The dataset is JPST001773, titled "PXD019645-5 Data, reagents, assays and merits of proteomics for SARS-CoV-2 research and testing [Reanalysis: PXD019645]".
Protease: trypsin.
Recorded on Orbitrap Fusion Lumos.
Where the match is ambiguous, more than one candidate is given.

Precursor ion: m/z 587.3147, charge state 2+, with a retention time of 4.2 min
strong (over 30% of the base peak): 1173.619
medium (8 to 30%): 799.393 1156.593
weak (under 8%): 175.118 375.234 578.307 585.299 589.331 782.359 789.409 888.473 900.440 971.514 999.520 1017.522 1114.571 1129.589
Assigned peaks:
* 175.118 = y1
* 375.234 = y3
* 578.307 = precursor-18^2
* 782.359 = b7-17
* 799.393 = b7
* 900.440 = b8
* 1017.522 = y9
* 1173.619 = precursor
Top hit: RLEGDLDTVR
Confidence: good
Chemical formula: C48H84N16O18 | Calculated mass: 1172.6149 Da | Mass error: -0.1 ppm | Intensity explained: 84% | Backbone bonds with an ion: 4 of 9 | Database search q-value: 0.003